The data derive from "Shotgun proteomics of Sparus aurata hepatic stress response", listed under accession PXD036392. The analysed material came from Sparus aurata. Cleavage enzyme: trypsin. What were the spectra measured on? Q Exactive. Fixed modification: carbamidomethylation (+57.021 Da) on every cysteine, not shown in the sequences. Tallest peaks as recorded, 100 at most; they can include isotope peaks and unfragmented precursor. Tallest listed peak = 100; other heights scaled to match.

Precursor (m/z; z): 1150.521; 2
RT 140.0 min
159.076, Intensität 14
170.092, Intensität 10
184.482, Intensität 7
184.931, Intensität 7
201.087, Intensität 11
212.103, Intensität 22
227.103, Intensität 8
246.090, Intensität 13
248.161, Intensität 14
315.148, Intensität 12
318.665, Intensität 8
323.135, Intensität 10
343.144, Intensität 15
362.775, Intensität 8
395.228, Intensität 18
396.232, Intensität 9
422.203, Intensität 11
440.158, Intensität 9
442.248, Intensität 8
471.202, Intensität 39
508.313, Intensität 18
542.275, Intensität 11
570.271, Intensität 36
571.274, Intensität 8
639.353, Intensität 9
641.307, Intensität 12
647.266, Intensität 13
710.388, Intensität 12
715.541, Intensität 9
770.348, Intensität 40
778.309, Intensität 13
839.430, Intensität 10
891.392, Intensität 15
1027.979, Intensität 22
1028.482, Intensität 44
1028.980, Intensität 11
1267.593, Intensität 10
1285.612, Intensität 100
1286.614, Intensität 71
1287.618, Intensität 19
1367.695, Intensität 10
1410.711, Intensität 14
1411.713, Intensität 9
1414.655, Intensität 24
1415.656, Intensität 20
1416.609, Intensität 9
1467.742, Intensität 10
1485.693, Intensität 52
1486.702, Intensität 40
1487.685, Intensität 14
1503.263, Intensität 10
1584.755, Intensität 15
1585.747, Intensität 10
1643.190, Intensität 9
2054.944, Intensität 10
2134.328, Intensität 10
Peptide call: NMPGGMQVAEPFSDEAMLFTK, probability 99%
Chemical formula: C100H154N24O32S3
Calculated monoisotopic mass: 2299.0323 Da
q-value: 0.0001
Organism: Sparus aurata
Measured neutral mass: 2299.027 Da
Stretches of unproven order: N1-M2, G4-Q7, P11-D14, T20-K21
Ions assigned:
201.087 → int. AE
212.103 → int. PGG
227.103 → int. EP
246.090 → b2
248.161 → y2
315.148 → a3
343.144 → b3
395.228 → y3
396.232 → y3 13C
440.158 → b5-NH3
471.202 → int. PGGMQ
508.313 → y4
570.271 → int. PGGMQV
571.274 → int. PGGMQV 13C
639.353 → y5
647.266 → int. PFSDEA
710.388 → y6
839.430 → y7
1027.979 → y19++
1028.482 → y19++ 13C
1028.980 → y19++ 13C2
1267.593 → y11-H2O
1285.612 → y11
1286.614 → y11 13C
1287.618 → y11 13C2
1414.655 → y12
1415.656 → y12 13C
1485.693 → y13
1486.702 → y13 13C
1584.755 → y14
1585.747 → y14 13C
2054.944 → y19